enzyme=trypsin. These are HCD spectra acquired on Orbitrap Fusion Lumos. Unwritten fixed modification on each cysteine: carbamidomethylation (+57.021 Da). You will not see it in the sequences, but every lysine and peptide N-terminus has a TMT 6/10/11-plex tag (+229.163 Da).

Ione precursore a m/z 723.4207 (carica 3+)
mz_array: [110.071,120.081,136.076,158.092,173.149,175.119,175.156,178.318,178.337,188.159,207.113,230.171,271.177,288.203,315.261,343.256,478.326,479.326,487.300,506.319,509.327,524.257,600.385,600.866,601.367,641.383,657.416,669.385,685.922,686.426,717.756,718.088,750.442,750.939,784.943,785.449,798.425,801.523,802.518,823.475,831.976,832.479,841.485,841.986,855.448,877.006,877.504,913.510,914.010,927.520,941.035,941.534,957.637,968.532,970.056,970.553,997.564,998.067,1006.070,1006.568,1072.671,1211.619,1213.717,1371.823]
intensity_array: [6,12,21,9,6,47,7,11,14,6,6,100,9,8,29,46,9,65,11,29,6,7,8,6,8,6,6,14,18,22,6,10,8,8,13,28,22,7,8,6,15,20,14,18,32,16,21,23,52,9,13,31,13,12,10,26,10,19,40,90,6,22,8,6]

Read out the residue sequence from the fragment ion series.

Neutral mass 2167.240 Da (precursor m/z 723.4207, 3+).

y fragments, read from the C-terminus, starting with one water and one proton (19.018):
y1 175.119: +156.101 = R
y2 288.203: +113.084 = L/I
y4 487.300: +199.097 = tentatively A + Q, order unknown
y5 600.385: +113.085 = L/I
y6 957.637: +357.252 = K(+229.16)
y7 1072.671: +115.034 = D
Remainder from the last y ion to MH+: 1095.58 = a stretch that the mass alone does not identify

b ladder from the N-terminus, baseline proton = 1.007:
b1 343.256: +342.249 = L/I with the terminal +229.16
b2 506.319: +163.063 = Y
b3 669.385: +163.066 = Y
b4 798.425: +129.040 = E
b5 855.448: +57.023 = G
b6 968.532: +113.084 = L/I
b8 1211.619: +243.087 = tentatively D + Q, or E + N, or G + W, order unknown

b 968.532 plus y 1072.671 differs from the neutral mass plus two protons by 128.05 = Q

These singly charged ions give only part of the sequence: LYYEGLQDKL<gap 199.097>LR. L is written for L/I.

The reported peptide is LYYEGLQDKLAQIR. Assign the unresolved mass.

Gap 199.097 -> AQ (199.096)
Total: 2167.241 Da calculated, 2167.240 Da from the precursor.

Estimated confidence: very strong
Fragment matches:
136.08 Imm-Y
158.09 y1-NH3+
175.12 y1+
230.17 whole tag
271.18 y2-NH3+
288.20 y2+
315.26 a1+
343.26 b1+
478.33 a2+
479.33 y6++
487.30 y4+
506.32 b2+
600.39 y5+
600.87 y8++
641.38 a3+
657.42 y9++
669.39 b3+
685.92 y10++
686.43 y10++ isotope
750.44 y11++
750.94 y11++ isotope
784.94 b9++
798.43 b4+
831.98 y12++
832.48 b10-H2O++
841.49 b10++
841.99 b10++ isotope
855.45 b5+
877.01 b11++
877.50 b11++ isotope
913.51 y13++
941.04 b12++
957.64 y6+
968.53 b6+
1072.67 y7+
1211.62 b8+